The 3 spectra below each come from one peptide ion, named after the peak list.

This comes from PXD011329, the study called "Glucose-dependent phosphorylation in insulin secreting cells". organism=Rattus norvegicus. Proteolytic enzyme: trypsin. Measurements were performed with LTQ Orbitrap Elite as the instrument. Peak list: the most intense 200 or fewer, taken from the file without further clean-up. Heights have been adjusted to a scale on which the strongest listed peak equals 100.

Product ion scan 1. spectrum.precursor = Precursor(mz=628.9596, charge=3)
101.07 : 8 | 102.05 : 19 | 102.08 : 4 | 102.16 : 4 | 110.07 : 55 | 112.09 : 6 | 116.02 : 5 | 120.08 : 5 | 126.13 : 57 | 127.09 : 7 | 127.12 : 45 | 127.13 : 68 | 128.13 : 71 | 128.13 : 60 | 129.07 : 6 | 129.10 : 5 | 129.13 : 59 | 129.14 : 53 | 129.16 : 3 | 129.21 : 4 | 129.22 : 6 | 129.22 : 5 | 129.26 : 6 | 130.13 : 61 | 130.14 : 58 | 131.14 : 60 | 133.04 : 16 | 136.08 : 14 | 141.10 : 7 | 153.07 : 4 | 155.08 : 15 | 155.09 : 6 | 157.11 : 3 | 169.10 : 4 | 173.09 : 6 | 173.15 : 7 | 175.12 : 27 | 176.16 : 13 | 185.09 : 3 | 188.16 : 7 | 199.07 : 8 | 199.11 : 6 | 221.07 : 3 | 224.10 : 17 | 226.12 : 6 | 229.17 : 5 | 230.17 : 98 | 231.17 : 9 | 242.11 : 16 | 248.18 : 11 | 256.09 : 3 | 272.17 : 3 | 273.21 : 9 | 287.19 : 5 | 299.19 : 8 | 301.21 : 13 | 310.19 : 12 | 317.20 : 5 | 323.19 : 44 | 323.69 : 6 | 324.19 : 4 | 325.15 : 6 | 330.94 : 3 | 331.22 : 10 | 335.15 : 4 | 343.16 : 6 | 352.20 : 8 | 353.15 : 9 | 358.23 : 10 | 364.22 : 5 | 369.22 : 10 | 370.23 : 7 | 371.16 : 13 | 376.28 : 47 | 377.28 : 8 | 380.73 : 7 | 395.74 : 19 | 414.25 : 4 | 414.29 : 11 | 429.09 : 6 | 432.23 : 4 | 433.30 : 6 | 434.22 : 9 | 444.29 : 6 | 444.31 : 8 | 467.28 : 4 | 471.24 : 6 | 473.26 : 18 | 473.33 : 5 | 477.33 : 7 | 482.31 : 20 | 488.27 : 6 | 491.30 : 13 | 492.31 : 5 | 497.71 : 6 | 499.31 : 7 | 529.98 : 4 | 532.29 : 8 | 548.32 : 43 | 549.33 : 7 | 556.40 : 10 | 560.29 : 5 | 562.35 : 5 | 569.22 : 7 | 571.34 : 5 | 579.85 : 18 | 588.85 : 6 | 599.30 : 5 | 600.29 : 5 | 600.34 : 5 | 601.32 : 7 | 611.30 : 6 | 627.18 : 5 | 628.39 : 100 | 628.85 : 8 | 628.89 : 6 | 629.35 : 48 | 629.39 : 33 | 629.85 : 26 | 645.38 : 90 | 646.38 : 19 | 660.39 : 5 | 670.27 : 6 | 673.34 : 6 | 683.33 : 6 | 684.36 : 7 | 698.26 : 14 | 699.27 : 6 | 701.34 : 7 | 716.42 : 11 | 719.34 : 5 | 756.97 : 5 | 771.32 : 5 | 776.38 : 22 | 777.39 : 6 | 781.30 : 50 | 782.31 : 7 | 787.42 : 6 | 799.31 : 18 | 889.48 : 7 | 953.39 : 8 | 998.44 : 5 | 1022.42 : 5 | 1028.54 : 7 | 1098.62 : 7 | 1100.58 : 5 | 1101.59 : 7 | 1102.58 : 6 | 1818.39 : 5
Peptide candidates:
1) [TMT6plex]-S[Phospho]GDETPGSEAPGDK[TMT6plex] - 0.99
Explained intensity: 53%
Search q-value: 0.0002
Protein: Heterogeneous nuclear ribonucleoprotein U-like protein 2 (Hnrnpul2, A6HZV0)
Peak identities: y1 (376.28), y2 (491.30), y3 (548.32), y4 (645.38), y4 2+ (323.19), y5 (716.42), b3 (569.22), b4 (698.26), b5 (799.31), b3-H3PO4 (471.24), b4-H3PO4 (600.29), b5-H3PO4 (701.34), b5-H2O (781.30), a4 (670.27), int(PGS-H2O) (224.10), int(APG) (226.12), int(PGS) (242.11), int(TPGS) (343.16), int(PGSE) (371.16), Imm-E (102.05), tag ion (230.17), reporter (126.13), reporter (127.12), reporter (127.13), reporter (128.13), reporter (128.13), reporter (129.13), reporter (129.14), reporter (130.13), reporter (130.14), reporter (131.14), tag ion 13C (231.17), y4 2+ 13C (323.69), y1 13C (377.28), y2 13C (492.31), y3 13C (549.33), y4 13C (646.38), b4 13C (699.27)

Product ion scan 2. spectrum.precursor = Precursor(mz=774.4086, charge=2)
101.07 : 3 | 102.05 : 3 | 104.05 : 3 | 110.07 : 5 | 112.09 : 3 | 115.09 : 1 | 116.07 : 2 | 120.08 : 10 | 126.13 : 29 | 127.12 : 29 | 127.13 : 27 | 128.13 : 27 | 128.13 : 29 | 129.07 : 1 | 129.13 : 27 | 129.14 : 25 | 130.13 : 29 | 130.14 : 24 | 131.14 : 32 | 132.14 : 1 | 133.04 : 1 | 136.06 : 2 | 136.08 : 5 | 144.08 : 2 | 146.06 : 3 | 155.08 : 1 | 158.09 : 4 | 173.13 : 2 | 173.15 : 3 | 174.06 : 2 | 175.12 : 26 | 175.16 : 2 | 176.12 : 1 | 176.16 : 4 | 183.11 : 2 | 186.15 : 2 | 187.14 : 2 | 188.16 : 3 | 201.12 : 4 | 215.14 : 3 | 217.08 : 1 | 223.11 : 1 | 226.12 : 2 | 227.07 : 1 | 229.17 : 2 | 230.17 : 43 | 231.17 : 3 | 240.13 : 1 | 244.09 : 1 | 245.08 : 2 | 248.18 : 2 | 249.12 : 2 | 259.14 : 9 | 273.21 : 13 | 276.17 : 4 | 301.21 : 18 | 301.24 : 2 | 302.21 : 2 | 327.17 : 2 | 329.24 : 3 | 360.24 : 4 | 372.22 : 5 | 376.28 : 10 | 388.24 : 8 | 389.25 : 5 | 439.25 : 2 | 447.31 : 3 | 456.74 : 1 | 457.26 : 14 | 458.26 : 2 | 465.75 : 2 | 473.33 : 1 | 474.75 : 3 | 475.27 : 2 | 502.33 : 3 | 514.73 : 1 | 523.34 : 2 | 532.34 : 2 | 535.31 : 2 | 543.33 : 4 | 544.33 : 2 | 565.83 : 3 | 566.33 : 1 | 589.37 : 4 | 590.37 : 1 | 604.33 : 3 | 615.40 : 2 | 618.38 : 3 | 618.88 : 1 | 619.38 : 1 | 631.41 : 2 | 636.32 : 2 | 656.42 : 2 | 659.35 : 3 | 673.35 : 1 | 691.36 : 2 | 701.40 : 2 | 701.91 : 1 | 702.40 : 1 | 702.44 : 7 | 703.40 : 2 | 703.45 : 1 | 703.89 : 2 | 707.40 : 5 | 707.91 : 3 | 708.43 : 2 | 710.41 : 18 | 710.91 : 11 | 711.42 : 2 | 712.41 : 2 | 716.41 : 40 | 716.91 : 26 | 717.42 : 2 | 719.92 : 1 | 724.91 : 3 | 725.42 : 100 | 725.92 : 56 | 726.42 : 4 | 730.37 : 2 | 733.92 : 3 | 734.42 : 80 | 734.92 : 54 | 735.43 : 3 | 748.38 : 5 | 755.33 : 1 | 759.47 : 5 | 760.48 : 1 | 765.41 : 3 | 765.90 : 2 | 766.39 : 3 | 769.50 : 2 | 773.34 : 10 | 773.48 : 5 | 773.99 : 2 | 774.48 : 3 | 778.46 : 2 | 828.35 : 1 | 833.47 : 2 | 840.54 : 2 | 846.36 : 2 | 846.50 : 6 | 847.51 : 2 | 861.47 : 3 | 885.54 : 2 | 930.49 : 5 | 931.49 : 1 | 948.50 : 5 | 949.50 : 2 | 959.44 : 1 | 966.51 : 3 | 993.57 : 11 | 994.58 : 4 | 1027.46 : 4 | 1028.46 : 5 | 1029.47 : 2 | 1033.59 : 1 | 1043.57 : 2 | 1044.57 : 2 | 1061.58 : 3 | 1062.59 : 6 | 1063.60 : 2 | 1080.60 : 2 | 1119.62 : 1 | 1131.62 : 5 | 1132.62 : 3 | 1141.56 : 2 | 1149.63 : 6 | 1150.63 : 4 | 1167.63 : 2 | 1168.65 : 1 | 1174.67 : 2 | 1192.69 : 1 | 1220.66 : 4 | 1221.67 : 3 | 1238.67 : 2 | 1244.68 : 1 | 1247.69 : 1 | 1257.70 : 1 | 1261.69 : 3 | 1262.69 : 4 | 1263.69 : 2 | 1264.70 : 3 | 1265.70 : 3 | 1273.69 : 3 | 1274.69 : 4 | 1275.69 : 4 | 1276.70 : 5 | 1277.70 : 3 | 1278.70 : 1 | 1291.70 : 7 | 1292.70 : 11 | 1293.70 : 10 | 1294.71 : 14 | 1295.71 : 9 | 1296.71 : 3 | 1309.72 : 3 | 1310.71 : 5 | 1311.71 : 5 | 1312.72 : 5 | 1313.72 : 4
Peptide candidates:
1) [TMT6plex]-ASS[Phospho]FSGISILTR - 0.95
Explained intensity: 55%
Protein: R3H domain containing 2 (R3hdm2, A0A0G2K4E8)
Peak identities: y1 (175.12), y2 (276.17), y3 (389.25), y4 (502.33), y5 (589.37), y6 (702.44), y7 (759.47), y8 (846.50), y9 (993.57), b1 (301.21), b2 (388.24), b6 (846.36), b7 (959.44), y1-NH3 (158.09), y2-NH3 (259.14), y3-NH3 (372.22), y10-H3PO4 (1062.59), y11-H3PO4 (1149.63), b3-H3PO4 (457.26), b4-H3PO4 (604.33), b5-H3PO4 (691.36), b6-H3PO4 (748.38), b6-H2O (828.35), b7-H3PO4 (861.47), b8-H3PO4 (948.50), b8-H2O (1028.46), b9-H3PO4 (1061.58), b9-H2O (1141.56), b10-H3PO4 (1174.67), a1 (273.21), a2 (360.24), parent-H3PO4 2+ (725.42), int(IS-CO) (173.13), int(IS-H2O) (183.11), int(LT-CO) (187.14), int(IS) (201.12), int(LT) (215.14), Imm-R-NH3 (112.09), Imm-F (120.08), tag ion (230.17), reporter (126.13), reporter (127.12), reporter (127.13), reporter (128.13), reporter (128.13), reporter (129.13), reporter (129.14), reporter (130.13), reporter (130.14), reporter (131.14), reporter 13C (132.14), y1 13C (176.12), tag ion 13C (231.17), b1 13C (302.21), b3-H3PO4 13C (458.26), y5 13C (590.37), y6 13C (703.45), parent-H3PO4 2+ 13C (725.92), parent-H3PO4 2+ 13C2 (726.42), y7 13C (760.48), y8 13C (847.51), b8-H3PO4 13C (949.50), y9 13C (994.58), b8-H2O 13C (1029.47), y10-H3PO4 13C (1063.60), y11-H3PO4 13C (1150.63)

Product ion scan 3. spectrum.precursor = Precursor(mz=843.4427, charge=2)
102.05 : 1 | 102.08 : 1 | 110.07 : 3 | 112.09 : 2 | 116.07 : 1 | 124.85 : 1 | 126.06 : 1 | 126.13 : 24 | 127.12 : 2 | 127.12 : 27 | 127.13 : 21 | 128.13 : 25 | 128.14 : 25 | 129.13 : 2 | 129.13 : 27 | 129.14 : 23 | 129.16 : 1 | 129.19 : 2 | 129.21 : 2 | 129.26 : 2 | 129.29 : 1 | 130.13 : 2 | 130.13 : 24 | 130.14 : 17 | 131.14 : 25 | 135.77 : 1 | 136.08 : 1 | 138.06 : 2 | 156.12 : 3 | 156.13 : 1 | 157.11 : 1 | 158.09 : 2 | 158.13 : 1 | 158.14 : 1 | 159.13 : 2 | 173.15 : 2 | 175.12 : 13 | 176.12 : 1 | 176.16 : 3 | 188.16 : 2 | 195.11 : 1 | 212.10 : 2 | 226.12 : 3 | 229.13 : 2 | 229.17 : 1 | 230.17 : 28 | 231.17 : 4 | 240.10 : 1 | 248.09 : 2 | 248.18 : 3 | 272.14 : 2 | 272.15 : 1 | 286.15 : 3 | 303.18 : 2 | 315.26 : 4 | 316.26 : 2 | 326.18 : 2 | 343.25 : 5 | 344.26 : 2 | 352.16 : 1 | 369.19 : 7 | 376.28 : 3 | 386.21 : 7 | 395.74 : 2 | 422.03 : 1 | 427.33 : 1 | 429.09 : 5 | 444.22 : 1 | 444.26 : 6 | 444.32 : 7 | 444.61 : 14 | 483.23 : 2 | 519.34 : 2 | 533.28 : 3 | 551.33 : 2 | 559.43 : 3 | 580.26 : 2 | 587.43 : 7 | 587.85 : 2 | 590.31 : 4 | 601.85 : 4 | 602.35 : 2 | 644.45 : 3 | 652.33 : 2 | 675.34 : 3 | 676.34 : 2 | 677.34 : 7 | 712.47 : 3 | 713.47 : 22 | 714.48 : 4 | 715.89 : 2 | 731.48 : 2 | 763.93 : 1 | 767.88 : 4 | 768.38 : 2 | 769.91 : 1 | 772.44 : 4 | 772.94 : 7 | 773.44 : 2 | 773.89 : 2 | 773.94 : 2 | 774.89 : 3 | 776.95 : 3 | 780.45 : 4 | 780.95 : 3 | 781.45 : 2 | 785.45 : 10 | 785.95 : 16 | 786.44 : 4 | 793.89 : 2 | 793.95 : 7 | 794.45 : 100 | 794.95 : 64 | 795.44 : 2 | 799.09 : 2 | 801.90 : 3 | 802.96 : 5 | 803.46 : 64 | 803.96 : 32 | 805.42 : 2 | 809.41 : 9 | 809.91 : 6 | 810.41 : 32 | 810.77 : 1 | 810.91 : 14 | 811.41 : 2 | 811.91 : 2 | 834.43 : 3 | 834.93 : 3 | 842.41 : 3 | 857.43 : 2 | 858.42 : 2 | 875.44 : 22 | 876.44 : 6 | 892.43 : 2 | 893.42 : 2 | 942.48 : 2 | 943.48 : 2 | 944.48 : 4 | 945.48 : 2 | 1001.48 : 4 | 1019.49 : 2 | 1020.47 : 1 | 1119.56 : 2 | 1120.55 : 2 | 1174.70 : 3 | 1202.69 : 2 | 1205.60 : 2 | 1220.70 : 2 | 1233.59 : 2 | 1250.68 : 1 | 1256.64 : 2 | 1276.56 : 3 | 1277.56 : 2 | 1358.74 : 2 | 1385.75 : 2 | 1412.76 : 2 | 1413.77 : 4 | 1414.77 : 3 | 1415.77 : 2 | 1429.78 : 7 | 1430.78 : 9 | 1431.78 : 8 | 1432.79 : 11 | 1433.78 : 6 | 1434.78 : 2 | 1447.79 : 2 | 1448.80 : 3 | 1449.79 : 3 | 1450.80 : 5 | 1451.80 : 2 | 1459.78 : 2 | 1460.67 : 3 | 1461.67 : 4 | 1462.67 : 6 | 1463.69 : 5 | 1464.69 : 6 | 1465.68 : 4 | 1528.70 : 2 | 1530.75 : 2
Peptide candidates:
1) [TMT6plex]-K[TMT6plex]GS[Phospho]PTSGFPNR - 0.99
Explained intensity: 52%
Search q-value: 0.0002
Protein: Family with sequence similarity 83, member H (Fam83h, A0A0G2K8J4)
Peak identities: y1 (175.12), y3 (386.21), y4 (533.28), y5 (590.31), y6 (677.34), y8 (875.44), b1 (587.43), b2 (644.45), y1-H2O (157.11), y1-NH3 (158.09), y2-NH3 (272.14), y3-NH3 (369.19), y8-H2O (857.43), y8-NH3 (858.42), y10-H3PO4 (1001.48), b3-H3PO4 (713.47), b8-H3PO4 (1202.69), b8-H3PO4 2+ (601.85), a1 (559.43), parent-H3PO4 2+ (794.45), parent-H2O 2+ (834.43), Imm-R-NH3 (112.09), tag ion (230.17), reporter (126.13), reporter (127.12), reporter (127.12), reporter (127.13), reporter (128.13), reporter (128.14), reporter (129.13), reporter (129.13), reporter (129.14), reporter (130.13), reporter (130.13), reporter (130.14), reporter (131.14), y1 13C (176.12), tag ion 13C (231.17), b8-H3PO4 2+ 13C (602.35), b3-H3PO4 13C (714.48), parent-H3PO4 2+ 13C (794.95), parent-H2O 2+ 13C (834.93), y8 13C (876.44)